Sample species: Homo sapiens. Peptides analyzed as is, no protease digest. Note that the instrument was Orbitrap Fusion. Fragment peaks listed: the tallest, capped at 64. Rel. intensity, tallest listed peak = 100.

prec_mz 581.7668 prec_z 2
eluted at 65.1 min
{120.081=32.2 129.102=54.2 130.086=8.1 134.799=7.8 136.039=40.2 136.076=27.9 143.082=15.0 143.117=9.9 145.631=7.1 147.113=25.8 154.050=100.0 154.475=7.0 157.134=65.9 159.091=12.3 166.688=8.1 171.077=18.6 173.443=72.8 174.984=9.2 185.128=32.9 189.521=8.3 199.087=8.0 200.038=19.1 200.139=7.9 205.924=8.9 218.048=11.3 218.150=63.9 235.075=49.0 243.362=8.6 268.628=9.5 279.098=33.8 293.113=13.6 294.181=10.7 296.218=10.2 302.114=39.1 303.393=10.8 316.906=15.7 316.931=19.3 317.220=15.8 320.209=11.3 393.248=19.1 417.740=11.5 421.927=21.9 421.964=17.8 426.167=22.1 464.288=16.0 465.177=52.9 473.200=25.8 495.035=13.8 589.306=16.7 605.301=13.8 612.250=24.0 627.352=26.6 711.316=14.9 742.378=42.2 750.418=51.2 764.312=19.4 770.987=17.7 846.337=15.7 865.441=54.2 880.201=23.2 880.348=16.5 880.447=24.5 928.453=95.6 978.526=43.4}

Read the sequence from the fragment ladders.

Precursor neutral mass is 1161.519 Da (m/z 581.7668, charge state 2+).

For the y series, read from the C-terminus and start from water plus a proton (19.018):
y1 147.113: +128.095 = K
y2 218.150: +71.037 = A
y3 317.220: +99.070 = V
y4 464.288: +147.068 = F
y5 627.352: +163.064 = Y
y6 742.378: +115.026 = D
y7 928.453: +186.075 = W
Step from the last y ion to MH+: 234.07 = a gap consistent with M(+15.99) + S

Together the steps give [234.07]WDYFVAK, with each open stretch written as its mass.

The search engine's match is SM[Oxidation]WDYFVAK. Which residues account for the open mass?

Gap 234.07 -> SM[Oxidation] (234.067)
The whole peptide comes to 1161.516 Da, against 1161.519 measured.

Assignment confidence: high
What each peak is:
  120.08 immonium F
  129.10 y1-H2O
  130.09 y1-NH3
  136.08 immonium Y
  147.11 y1
  159.09 immonium W
  171.08 b2-CH4SO
  200.14 y2-H2O
  218.15 y2
  235.08 b2
  317.22 y3
  426.17 int(DYF)
  464.29 y4
  465.18 int(WDY)
  612.25 int(WDYF)
  627.35 y5
  742.38 y6
  928.45 y7